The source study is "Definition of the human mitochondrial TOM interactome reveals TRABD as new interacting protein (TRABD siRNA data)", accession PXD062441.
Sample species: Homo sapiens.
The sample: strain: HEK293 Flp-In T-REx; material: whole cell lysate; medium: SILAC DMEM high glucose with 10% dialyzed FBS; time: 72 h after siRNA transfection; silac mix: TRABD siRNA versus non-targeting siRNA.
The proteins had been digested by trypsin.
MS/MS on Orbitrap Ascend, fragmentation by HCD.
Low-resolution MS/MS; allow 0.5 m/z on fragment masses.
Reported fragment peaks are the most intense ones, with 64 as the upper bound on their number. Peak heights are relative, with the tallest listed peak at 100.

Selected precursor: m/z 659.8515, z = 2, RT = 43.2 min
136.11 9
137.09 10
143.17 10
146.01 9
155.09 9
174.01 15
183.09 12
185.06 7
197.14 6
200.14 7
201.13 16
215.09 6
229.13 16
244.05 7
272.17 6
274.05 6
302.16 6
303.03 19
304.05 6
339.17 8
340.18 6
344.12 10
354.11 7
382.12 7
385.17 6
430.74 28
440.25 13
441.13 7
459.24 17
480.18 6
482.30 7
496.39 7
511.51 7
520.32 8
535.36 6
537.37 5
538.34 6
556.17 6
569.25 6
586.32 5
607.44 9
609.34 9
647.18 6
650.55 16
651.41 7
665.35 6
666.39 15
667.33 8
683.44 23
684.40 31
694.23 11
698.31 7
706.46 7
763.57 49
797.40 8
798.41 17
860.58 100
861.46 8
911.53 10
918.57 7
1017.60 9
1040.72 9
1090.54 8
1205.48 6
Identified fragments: 155.09 y1, 482.30 y4, 666.39 y6, 763.57 y7, 860.58 y8, 430.74 y8++, 1090.54 y10, 229.13 b2, 344.12 b3, 459.24 b4, 556.17 b5, 137.09 y1-H2O, 538.34 b5-H2O, 201.13 a2, 667.33 y6 isotope, 861.46 y8 isotope
Leading candidate: LDDDPPPSTLLK[+8.0142], high, 99%
Chemical formula: C52[13C]6H95N11[15N]2O21
Error: -1.7 ppm
Explained intensity: 42%
Bonds covered: 7 of 11
Species: Homo sapiens
Neutral mass: 1317.688 Da
Order taken from the database: L1-D2, P7-S8, T9-L11